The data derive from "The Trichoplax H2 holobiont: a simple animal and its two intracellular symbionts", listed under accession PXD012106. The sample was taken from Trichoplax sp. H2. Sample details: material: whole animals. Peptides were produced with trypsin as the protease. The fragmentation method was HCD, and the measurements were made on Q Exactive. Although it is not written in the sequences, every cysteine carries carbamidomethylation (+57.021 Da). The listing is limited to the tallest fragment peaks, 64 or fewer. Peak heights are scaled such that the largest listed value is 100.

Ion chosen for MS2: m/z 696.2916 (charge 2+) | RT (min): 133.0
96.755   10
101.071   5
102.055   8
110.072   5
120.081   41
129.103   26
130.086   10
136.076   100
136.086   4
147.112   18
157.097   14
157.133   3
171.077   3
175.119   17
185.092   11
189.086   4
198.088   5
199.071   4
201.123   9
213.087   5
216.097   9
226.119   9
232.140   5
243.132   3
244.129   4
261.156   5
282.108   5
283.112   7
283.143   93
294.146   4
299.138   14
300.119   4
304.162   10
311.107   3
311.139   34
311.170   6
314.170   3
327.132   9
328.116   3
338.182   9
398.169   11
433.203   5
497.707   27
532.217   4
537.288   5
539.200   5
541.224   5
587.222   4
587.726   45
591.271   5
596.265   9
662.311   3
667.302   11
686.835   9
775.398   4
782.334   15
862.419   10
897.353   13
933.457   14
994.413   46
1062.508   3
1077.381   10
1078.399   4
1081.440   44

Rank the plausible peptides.
YFSPDDAYEER
Probability: 99%

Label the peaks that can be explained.
ion	m/z
y1 +R	175.119
y2 +E	304.162
y3 +E	433.203
y4 +Y	596.265
y5 +A	667.302
y6 +D	782.334
y7 +D	897.353
y8 +P	994.413
y8²⁺	497.707
y9 +S	1081.440
y9²⁺	541.224
b2 +YF	311.139
b3 +S	398.169
y9-H2O²⁺	532.217
a2	283.143
internal SP-CO	157.097
internal SP	185.092
internal PD	213.087
internal SPD-H2O	282.108
internal SPD	300.119
internal PDD	328.116
immonium E	102.055
immonium F	120.081
immonium Y	136.076

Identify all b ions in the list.
b2 and b3.

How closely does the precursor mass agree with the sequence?
Theory gives m/z 696.2911; the error is then +0.7 ppm.